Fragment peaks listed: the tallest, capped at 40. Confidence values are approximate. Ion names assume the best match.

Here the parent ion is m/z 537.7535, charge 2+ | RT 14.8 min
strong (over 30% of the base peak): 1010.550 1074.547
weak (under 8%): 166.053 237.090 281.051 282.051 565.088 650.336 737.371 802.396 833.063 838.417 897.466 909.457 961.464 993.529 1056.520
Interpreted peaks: y1 = 166.053, y2 = 237.090, b6 = 650.336, b7 = 737.371, b8 = 838.417, b9 = 909.457
Proposed peptides:
1. NPRNPASTAM(ox), probability 90%
Modified residues: oxidation on M10
Mass error: +0.1 ppm
Bond coverage: 4 of 9
From protein: Protein patched homolog 1 (PTCH1, Q13635)
Position in protein: 1348-1357
Species: Homo sapiens
Measured neutral mass: 1073.492 Da

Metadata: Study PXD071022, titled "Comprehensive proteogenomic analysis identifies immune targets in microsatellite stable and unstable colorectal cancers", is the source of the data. Origin (species): Homo sapiens. Conditions of this sample: material: primary tumor tissue (colon); clinical group: colorectal adenocarcinoma; extract: HLA class I peptides (W6/32 immunoprecipitation). Measurement was carried out with no protease digestion. Instrument of acquisition: Orbitrap Ascend.